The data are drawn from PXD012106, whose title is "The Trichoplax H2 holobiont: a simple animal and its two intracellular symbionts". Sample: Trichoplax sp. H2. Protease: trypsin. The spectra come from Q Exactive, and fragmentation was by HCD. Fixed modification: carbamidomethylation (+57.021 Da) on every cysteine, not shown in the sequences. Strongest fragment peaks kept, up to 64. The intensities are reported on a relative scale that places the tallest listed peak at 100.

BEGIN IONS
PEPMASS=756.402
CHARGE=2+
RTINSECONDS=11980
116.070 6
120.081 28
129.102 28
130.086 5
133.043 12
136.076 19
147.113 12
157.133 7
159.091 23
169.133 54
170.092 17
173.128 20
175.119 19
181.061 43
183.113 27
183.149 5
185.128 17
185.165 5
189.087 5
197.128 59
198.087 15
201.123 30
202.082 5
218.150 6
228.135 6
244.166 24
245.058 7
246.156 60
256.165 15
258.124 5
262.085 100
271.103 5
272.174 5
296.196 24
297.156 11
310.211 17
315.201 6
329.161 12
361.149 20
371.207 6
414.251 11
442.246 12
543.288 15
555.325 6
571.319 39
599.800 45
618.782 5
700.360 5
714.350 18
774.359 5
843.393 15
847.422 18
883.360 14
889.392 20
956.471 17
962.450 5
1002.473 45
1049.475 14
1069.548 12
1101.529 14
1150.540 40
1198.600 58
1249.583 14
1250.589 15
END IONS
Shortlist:
1. VTIPVIDTNDEAPK (almost certain, 99%)
Modifications: none
Formula: C66H110N16O24
Matched intensity: 30%
Bond coverage: 9 of 13
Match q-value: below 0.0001
Residues whose order the peaks leave open: V1-T2, T8-E11
Ions assigned: y1 at 147.113 | y2 at 244.166 | y3 at 315.201 | y7 at 774.359 | y8 at 889.392 | y9 at 1002.473 | y10 at 1101.529 | y11 at 1198.600 | y11(2+) at 599.800 | b2 at 201.123 | y1-H2O at 129.102 | y1-NH3 at 130.086 | b2-H2O at 183.113 | b3-H2O at 296.196 | a2 at 173.128 | int. IPV at 310.211
Probably mixed in: IAAWLLEGNPNNAK [z=2] - b2 at 185.128 | y2 at 218.150 | b3 at 256.165 | b4 at 442.246 | y5 at 543.288 | b5 at 555.325 | y7 at 714.350 | y8 at 843.393